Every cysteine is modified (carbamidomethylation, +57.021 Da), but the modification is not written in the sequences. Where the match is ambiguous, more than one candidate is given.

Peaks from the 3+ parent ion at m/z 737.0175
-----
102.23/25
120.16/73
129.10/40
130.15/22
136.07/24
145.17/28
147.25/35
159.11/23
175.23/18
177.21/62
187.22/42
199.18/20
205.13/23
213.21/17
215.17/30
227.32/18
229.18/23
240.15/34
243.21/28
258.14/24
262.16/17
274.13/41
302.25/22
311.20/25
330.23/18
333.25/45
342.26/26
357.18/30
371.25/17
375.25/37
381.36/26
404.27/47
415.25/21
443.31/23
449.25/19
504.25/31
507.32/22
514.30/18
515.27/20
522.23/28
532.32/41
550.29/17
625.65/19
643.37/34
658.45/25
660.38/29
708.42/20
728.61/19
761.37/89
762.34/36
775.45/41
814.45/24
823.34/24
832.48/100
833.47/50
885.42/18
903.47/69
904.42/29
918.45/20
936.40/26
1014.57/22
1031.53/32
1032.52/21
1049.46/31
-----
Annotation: immonium F (120.16), y1-H2O (129.10), b2 (145.17), y1 (147.25), immonium W (159.11), b3 (274.13), y3 (333.25), b4-H2O (357.18), b4 (375.25), y7²⁺ (381.36), y4 (404.27), b5-H2O (504.25), y10-H2O²⁺ (507.32), y5-H2O (514.30), y5-NH3 (515.27), b5 (522.23), y5 (532.32), y6-NH3 (643.37), y6 (660.38), b6 (708.42), y7 (761.37), y7 M+1 (762.34), b14²⁺ (775.45), y8-H2O (814.45), b7 (823.34), y8 (832.48), y8 M+1 (833.47), y9 (903.47), y9 M+1 (904.42), b8-H2O or y16²⁺ (918.45), b8 (936.40), y10-NH3 (1014.57), y10 (1031.53), y10 M+1 (1032.52), b9 (1049.46)
Likeliest peptide: SGETFWDLLEQAATQQAGEK - 0.99
Modified residues: none
Calculated monoisotopic mass: 2208.0335 Da
Explained intensity: 65%
Bond coverage: 17 of 19
Order not fixed by the main ion series: S1-G2, G18-E19

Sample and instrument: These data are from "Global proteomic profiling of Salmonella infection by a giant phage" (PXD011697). Species sampled: Salmonella phage SPN3US. The sample: material: cells; medium: M9CA medium with glucose. Enzymatic digestion was performed using trypsin. MS/MS acquired on Orbitrap Fusion Lumos. Expect fragment mass errors of up to 0.5 m/z.